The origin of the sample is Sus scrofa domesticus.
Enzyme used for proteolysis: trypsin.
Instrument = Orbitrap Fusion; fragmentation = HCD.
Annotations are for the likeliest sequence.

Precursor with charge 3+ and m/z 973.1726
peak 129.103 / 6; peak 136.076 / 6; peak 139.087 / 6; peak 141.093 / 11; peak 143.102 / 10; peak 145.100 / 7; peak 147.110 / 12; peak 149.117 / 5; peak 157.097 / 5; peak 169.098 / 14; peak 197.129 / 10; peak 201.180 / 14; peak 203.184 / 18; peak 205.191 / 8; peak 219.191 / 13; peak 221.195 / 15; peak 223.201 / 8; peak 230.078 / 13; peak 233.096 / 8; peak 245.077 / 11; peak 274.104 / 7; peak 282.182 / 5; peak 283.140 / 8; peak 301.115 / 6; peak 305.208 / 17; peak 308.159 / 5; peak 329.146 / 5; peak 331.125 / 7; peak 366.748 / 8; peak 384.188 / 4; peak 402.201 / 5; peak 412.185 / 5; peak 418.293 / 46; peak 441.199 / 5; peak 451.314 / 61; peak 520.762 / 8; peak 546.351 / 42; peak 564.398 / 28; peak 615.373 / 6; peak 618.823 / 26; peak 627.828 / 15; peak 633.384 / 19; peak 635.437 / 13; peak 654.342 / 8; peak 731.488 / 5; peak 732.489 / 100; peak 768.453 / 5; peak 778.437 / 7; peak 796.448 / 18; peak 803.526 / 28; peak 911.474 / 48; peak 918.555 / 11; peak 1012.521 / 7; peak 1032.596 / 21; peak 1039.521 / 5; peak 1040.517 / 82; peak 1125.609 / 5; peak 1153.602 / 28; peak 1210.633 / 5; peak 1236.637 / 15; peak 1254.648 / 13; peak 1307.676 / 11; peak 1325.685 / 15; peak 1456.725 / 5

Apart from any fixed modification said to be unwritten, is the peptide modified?
Yes, modified as follows: an iTRAQ 8-plex tag on the N-terminus and an iTRAQ 8-plex tag on K22.

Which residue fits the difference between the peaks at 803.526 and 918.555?
That is a gap of 115.029, so it matches aspartate (D) (residue mass 115.027).

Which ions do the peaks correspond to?
451.314 = y1 | 564.398 = y2 | 635.437 = y3 | 732.489 = y4 | 366.748 = y4 2+ | 803.526 = y5 | 918.555 = y6 | 1032.596 = y7 | 418.293 = b1 | 546.351 = b2 | 633.384 = b3 | 796.448 = b4 | 911.474 = b5 | 1040.517 = b6 | 1153.602 = b7 | 1254.648 = b8 | 1325.685 = b9 | 1456.725 = b10 | 615.373 = b3-H2O | 778.437 = b4-H2O | 1236.637 = b8-H2O | 1307.676 = b9-H2O | 768.453 = a4 | 1012.521 = a6 | 1125.609 = a7 | 129.103 = int(GV-CO) | 157.097 = int(GV) | 169.098 = int(AP) | 230.078 = int(ND) | 233.096 = int(MT) | 245.077 = int(DE) | 274.104 = int(TGD) | 282.182 = int(PAL) | 301.115 = int(NDA) | 329.146 = int(VND) | 331.125 = int(TGDG) | 136.076 = Imm-Y

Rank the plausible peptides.
1. [+304.2054]-LQSYDEITAMTGDGVNDAPALK[+304.2054]: near certain

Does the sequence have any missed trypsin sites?
There are none.

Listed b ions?
b1, b2, b3, b4, b5, b6, b7, b8, b9 and b10.